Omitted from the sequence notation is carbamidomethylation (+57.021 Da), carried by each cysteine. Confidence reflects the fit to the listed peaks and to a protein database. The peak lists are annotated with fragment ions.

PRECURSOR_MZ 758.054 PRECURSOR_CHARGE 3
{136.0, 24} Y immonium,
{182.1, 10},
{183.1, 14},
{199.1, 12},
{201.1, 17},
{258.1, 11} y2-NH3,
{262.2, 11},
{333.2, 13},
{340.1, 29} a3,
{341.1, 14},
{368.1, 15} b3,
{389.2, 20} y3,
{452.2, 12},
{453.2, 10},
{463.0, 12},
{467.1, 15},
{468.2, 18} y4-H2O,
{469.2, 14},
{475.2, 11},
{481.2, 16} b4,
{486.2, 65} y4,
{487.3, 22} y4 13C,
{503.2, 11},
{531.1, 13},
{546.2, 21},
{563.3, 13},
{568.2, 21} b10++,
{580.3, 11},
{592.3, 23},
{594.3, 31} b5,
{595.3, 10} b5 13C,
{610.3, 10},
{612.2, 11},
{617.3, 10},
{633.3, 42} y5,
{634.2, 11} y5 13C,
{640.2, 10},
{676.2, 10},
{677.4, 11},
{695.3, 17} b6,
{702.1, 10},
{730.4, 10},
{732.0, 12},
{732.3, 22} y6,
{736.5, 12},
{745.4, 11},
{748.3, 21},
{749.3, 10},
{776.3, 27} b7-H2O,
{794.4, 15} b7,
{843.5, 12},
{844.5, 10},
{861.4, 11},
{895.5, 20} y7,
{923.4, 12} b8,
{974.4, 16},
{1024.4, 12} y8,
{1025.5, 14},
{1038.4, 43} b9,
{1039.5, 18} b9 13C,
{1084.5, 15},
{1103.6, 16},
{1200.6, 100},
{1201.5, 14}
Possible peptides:
- TEHILTVEDPIEYVFPNQK, probability 99%
PTMs: none; Chemical formula: C104H158N24O33; Theoretical neutral mass: 2271.1423 Da; Matched intensity: 46%; Bond coverage: 14 of 18; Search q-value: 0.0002; Protein: Twitching motility protein (Tery_1747, Q114R7); Protein positions: 156-174; Observed mass: 2271.140 Da

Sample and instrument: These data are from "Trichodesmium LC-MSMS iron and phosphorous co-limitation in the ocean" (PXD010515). Material from Trichodesmium erythraeum IMS101 was analysed. Sample conditions: strain: IMS101. Digestion protease: trypsin. Source instrument: Orbitrap Fusion. Expect fragment mass errors of up to 0.5 m/z.